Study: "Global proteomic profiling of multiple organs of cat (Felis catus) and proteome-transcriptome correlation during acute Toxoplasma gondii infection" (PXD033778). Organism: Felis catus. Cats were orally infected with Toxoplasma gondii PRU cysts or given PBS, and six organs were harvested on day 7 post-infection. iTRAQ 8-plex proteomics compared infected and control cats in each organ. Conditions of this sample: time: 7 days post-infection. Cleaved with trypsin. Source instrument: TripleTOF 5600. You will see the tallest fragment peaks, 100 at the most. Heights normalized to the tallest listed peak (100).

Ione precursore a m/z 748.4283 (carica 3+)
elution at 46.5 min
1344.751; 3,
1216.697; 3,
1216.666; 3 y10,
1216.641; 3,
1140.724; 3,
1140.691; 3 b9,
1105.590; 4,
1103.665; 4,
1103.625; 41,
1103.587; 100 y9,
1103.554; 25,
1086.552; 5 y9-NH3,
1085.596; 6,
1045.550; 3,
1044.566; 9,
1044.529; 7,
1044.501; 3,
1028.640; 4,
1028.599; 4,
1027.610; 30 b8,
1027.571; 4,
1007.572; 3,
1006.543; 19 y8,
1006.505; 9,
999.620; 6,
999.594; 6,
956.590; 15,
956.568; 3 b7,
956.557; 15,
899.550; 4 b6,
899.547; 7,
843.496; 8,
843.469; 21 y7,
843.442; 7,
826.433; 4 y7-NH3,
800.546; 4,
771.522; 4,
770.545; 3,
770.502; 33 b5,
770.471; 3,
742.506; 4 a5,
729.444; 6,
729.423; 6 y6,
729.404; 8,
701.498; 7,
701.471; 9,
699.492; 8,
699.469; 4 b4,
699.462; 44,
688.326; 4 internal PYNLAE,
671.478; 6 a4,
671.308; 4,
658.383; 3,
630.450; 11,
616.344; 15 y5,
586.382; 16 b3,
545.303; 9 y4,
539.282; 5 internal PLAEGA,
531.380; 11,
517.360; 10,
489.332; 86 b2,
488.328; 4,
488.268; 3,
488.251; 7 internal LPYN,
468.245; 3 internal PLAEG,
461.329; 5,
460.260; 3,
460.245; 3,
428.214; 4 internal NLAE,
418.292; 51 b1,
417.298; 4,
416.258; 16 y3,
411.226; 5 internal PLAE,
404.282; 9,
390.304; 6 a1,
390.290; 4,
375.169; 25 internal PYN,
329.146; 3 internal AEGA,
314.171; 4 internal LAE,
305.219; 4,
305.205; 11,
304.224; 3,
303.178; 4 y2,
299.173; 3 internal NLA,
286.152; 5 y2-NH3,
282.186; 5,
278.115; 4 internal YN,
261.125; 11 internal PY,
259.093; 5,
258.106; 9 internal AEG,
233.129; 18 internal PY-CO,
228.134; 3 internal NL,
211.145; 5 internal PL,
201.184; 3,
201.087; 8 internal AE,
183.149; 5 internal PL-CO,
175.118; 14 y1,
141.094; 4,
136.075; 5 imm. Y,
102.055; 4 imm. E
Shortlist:
1. (+304.21)-IAPLAEGALPYNLAELQR (prob. 99%)
Calculated mass: 2242.2628 Da | Share of listed intensity explained: 60% | Protein match: EF-hand domain-containing protein (SLC25A12, A0ABI7Z6T5) | Species: Felis catus | Order not shown by the fragments: none